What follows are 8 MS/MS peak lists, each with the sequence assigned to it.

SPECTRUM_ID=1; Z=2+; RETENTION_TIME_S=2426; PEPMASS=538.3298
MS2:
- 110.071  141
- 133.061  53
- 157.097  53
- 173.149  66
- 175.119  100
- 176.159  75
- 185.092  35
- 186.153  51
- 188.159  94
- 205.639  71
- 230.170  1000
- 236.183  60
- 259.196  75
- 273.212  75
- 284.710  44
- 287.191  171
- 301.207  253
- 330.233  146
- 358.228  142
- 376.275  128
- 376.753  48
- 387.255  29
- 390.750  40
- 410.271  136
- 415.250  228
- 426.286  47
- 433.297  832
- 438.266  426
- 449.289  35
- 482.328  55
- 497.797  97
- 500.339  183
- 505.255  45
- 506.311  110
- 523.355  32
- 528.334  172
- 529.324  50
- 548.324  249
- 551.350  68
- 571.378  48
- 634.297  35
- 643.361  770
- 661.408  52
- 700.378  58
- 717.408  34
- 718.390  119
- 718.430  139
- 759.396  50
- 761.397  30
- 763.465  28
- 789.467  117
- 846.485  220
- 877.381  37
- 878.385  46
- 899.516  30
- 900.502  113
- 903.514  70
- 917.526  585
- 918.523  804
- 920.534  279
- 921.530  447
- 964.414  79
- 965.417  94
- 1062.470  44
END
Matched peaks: 376.275 y1+, 433.297 y2+, 548.324 y3+, 661.408 y4+, 718.430 y5+, 789.467 y6+, 287.191 b1+, 358.228 b2+, 415.250 b3+, 528.334 b4+, 643.361 b5+, 700.378 b6+, 259.196 a1+, 330.233 a2+, 387.255 a3+, 500.339 a4+, 529.324 parent-H2O++, 230.170 tag ion
Match: [TMT6plex]-GAGIDGK[TMT6plex]
Posterior probability: 99%
Monoisotopic mass: 1074.6439 Da; Cleavages seen: 6 of 6; Protein: Glutamate synthase [NADH] (Glts, M9NFH8); Observed mass: 1074.645 Da; Order not shown by the fragments: none

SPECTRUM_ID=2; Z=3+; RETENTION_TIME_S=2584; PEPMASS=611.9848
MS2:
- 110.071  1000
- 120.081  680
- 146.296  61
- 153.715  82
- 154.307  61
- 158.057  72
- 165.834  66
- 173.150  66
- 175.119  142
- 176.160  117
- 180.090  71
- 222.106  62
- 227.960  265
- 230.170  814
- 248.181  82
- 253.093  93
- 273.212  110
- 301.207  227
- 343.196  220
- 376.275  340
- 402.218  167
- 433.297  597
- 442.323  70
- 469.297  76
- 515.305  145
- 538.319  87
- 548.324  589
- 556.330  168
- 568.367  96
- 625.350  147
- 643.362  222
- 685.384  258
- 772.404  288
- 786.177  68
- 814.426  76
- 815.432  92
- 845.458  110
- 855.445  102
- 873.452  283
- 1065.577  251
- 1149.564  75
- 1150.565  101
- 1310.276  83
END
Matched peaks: 376.275 y1+, 433.297 y2+, 548.324 y3+, 685.384 y4+, 343.196 y4++, 814.426 y5+, 301.207 b1+, 469.297 b3+, 556.330 b4+, 643.362 b5+, 772.404 b6+, 873.452 b7+, 1149.564 b9+, 538.319 b4-H2O+, 625.350 b5-H2O+, 855.445 b7-H2O+, 273.212 a1+, 845.458 a7+, 253.093 int HD, 110.071 Imm-H, 120.081 Imm-F, 230.170 tag ion, 1150.565 b9+ isotope
Match: [TMT6plex]-APASSETFEHDGK[TMT6plex]
Posterior probability: 99%
Monoisotopic mass: 1832.9310 Da; Cleavages seen: 11 of 12; Observed mass: 1832.933 Da; Order not shown by the fragments: P2-A3

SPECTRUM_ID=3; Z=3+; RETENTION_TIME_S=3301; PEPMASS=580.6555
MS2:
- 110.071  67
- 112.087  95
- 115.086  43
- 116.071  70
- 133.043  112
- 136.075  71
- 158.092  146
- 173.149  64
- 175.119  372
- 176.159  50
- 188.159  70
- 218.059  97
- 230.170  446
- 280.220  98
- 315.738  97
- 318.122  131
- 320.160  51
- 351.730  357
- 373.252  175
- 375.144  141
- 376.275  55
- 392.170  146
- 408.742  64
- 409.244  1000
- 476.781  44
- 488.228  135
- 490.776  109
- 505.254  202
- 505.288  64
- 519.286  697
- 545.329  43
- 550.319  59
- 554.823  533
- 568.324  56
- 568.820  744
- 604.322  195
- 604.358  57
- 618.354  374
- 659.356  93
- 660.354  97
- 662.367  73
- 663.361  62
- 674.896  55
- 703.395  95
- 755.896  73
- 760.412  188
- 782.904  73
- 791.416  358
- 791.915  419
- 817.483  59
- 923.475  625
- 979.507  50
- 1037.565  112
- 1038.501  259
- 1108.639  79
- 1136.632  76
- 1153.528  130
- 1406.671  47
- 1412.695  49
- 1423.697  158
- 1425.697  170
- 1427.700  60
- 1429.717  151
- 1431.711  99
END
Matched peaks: 175.119 y1+, 392.170 y3+, 505.254 y4+, 604.322 y5+, 703.395 y6+, 760.412 y7+, 923.475 y8+, 1038.501 y9+, 1153.528 y10+, 351.730 b2++, 817.483 b3+, 409.244 b3++, 490.776 b4++, 1037.565 b5+, 519.286 b5++, 1136.632 b6+, 568.820 b6++, 618.354 b7++, 674.896 b8++, 158.092 y1-NH3+, 318.122 y2-NH3+, 375.144 y3-NH3+, 488.228 y4-NH3+, 1108.639 a6+, 218.059 int GC[Carbamidomethyl], 320.160 int YGV, 112.087 Imm-R-NH3, 133.043 Imm-C(cam), 136.075 Imm-Y, 230.170 tag ion
Match: [TMT6plex]-K[TMT6plex]DDYGVVLGC[Carbamidomethyl]R
Posterior probability: 99%
Monoisotopic mass: 1738.9442 Da; Cleavages seen: 9 of 10; Observed mass: 1738.945 Da; Order not shown by the fragments: G9-C10

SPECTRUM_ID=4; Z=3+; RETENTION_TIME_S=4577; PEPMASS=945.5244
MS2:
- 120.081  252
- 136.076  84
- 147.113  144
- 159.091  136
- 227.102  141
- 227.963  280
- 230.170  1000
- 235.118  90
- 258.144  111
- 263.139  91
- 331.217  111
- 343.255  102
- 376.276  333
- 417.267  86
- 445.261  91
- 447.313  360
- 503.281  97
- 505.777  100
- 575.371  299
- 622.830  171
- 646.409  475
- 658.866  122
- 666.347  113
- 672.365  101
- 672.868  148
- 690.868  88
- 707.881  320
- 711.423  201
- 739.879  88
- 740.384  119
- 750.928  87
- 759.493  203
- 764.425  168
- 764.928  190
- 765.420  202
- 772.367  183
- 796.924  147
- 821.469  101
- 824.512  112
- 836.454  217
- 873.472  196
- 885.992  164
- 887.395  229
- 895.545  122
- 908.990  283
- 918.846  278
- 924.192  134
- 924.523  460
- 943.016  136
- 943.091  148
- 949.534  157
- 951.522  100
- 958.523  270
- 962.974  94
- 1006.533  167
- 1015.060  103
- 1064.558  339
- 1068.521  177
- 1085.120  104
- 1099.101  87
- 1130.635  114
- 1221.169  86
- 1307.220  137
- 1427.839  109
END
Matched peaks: 376.276 y1+, 447.313 y2+, 575.371 y3+, 646.409 y4+, 759.493 y5+, 1130.635 y8+, 1427.839 y11+, 331.217 b1+, 445.261 b2+, 739.879 b9++, 772.367 b5-CH4SO+, 887.395 b6-CH4SO+, 417.267 a2+, 924.192 parent-CH4SO+++, 230.170 tag ion, 740.384 b9++ isotope
Match: [TMT6plex]-TNM[Oxidation]EDDK[TMT6plex]VALLENQLAQAK[TMT6plex]
Posterior probability: 99%
Monoisotopic mass: 2833.5464 Da; Cleavages seen: 10 of 18; Observed mass: 2833.551 Da; Order not shown by the fragments: M3-V8, E12-Q14

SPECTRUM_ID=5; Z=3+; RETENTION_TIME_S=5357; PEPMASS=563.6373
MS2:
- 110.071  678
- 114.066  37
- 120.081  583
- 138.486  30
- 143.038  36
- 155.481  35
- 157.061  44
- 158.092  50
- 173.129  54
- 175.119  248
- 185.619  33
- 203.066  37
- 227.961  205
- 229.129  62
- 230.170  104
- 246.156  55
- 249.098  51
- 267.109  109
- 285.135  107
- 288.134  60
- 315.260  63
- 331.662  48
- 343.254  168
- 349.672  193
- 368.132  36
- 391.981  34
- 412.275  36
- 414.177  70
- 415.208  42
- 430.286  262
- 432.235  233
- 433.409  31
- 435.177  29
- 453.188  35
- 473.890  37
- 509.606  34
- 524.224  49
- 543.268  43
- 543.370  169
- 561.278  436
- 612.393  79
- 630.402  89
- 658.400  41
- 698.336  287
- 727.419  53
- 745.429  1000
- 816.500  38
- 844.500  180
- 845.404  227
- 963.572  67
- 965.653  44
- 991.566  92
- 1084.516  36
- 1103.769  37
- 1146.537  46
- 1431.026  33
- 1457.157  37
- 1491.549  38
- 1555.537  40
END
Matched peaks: 175.119 y1+, 246.156 y2+, 432.235 y3+, 561.278 y4+, 698.336 y5+, 349.672 y5++, 845.404 y6+, 1146.537 y9+, 343.254 b1+, 430.286 b2+, 543.370 b3+, 630.402 b4+, 745.429 b5+, 844.500 b6+, 991.566 b7+, 158.092 y1-NH3+, 229.129 y2-NH3+, 415.208 y3-NH3+, 543.268 y4-H2O+, 412.275 b2-H2O+, 612.393 b4-H2O+, 727.419 b5-H2O+, 315.260 a1+, 816.500 a6+, 963.572 a7+, 203.066 int SD, 249.098 int HE-H2O, 267.109 int HE, 285.135 int FH, 414.177 int FHE, 435.177 int HEW-H2O, 453.188 int HEW, 524.224 int HEWA, 110.071 Imm-H, 120.081 Imm-F, 230.170 tag ion
Match: [TMT6plex]-LSISDVFHEWAR
Posterior probability: 99%
Monoisotopic mass: 1687.8885 Da; Cleavages seen: 11 of 11; Protein: Dynein heavy chain, cytoplasmic (Dhc64C, P37276); Observed mass: 1687.890 Da; Order not shown by the fragments: none

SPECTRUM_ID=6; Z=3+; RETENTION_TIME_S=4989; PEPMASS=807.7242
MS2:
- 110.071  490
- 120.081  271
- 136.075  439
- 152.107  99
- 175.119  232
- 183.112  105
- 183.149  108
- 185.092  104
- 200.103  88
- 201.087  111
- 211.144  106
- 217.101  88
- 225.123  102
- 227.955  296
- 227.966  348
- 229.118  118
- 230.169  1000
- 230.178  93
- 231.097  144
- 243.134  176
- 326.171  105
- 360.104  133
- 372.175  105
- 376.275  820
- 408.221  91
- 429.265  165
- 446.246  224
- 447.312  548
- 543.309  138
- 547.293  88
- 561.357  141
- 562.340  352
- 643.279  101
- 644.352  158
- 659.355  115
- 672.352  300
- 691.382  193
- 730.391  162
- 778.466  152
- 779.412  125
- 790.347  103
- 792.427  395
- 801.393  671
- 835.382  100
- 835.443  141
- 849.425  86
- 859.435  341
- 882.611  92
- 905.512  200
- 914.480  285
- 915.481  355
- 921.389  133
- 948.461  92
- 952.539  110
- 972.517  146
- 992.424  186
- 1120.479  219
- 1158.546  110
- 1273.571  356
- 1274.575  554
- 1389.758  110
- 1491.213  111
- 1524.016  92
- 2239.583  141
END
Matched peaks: 175.119 y1+, 643.279 y5+, 790.347 y6+, 921.389 y7+, 992.424 y8+, 1120.479 y9+, 659.355 b4+, 730.391 b5+, 859.435 b6+, 972.517 b7+, 110.071 Imm-H, 120.081 Imm-F, 230.169 tag ion
Match: [TMT6plex]-QTAEAELTEVQAMFDESHR
Posterior probability: 98%
Monoisotopic mass: 2420.1481 Da; Cleavages seen: 10 of 18; Protein: Myosin heavy chain-like, isoform B (Mhcl, Q8INC3); Observed mass: 2420.151 Da; Order not shown by the fragments: Q1-E4, T8-V10, D15-H18

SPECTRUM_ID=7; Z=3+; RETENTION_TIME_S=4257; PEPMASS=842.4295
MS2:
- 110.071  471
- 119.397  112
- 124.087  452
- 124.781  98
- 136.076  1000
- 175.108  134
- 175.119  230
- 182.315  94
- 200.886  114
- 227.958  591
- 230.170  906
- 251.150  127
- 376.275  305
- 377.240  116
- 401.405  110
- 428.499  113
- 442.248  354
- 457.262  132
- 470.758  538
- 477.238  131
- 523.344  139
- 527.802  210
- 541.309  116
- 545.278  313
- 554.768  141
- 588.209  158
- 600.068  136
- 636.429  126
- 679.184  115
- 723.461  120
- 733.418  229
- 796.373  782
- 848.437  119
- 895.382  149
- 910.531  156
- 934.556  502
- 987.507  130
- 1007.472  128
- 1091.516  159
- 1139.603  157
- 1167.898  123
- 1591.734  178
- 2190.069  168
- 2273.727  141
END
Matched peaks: 376.275 y1+, 523.344 y2+, 636.429 y3+, 723.461 y4+, 934.556 y6+, 377.240 b1+, 848.437 b5+, 1591.734 b11+, 796.373 b11++, 987.507 b6-NH3+, 588.209 int PC[Carbamidomethyl]SQD, 230.170 tag ion
Match: [TMT6plex]-FELNDRPC[Carbamidomethyl]SQDPNSLFK[TMT6plex]
Posterior probability: 99%
Monoisotopic mass: 2524.2786 Da; Cleavages seen: 7 of 16; Protein: Galactose-specific C-type lectin, isoform A (Lectin-galC1, Q9VIX1); Observed mass: 2524.267 Da; Order not shown by the fragments: E2-D5, R6-D11, P12-N13

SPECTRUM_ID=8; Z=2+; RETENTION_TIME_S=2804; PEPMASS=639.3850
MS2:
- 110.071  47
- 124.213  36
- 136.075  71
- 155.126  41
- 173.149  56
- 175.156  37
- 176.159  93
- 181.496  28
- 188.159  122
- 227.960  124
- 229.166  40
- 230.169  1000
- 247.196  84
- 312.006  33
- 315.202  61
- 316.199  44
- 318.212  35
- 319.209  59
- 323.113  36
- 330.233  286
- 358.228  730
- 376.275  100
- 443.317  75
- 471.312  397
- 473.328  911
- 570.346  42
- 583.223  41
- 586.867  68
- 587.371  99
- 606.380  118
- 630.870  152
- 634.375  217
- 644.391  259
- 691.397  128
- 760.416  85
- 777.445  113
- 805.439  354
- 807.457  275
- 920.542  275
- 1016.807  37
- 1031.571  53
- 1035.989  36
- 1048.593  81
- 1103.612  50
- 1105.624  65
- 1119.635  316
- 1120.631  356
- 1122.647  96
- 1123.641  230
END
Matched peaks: 376.275 y1+, 473.328 y2+, 587.371 y3+, 644.391 y4+, 807.457 y5+, 920.542 y6+, 358.228 b1+, 471.312 b2+, 634.375 b3+, 691.397 b4+, 805.439 b5+, 570.346 y3-NH3+, 330.233 a1+, 443.317 a2+, 606.380 a3+, 777.445 a5+, 630.870 parent-NH3++, 136.075 Imm-Y, 230.169 tag ion
Match: [TMT6plex]-QLYGNPK[TMT6plex]
Posterior probability: 99%
Monoisotopic mass: 1276.7545 Da; Cleavages seen: 6 of 6; Protein: CTP synthase (Ctps, Q9VUL1); Observed mass: 1276.755 Da; Order not shown by the fragments: none

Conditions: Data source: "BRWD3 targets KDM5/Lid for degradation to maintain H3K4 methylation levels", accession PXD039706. The sample comes from Drosophila melanogaster. Digested with trypsin. Spectra were acquired by HCD fragmentation; the instrument was Orbitrap Fusion.